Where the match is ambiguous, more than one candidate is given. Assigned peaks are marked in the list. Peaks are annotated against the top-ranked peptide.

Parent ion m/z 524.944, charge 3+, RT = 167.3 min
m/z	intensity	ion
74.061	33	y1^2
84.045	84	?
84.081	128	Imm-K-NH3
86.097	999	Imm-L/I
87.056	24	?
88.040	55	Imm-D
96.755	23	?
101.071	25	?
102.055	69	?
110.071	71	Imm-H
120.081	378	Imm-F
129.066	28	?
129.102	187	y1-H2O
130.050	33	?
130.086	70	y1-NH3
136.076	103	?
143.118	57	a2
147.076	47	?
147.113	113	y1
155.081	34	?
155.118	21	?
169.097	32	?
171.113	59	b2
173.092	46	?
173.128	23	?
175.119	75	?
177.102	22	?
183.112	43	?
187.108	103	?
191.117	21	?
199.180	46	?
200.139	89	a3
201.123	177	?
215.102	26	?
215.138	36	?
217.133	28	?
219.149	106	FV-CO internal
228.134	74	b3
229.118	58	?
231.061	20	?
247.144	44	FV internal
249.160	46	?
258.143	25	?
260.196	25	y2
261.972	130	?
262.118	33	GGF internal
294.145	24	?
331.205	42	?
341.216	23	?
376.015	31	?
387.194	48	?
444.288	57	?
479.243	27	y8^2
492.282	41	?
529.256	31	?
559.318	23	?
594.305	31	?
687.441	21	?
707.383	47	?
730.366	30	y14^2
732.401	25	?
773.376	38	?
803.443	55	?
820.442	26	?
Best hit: LGGFVAAHDTC[Carbamidomethyl]LALK
Confidence: 0.90
Theoretical neutral mass: 1571.8130 Da
Share of listed intensity explained: 56%
Measured neutral mass: 1571.810 Da

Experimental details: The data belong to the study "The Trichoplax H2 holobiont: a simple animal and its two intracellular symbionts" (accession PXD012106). The analysed material came from Trichoplax sp. H2. The sample: material: whole animals. The digestion used trypsin. MS/MS on Q Exactive, fragmentation by HCD.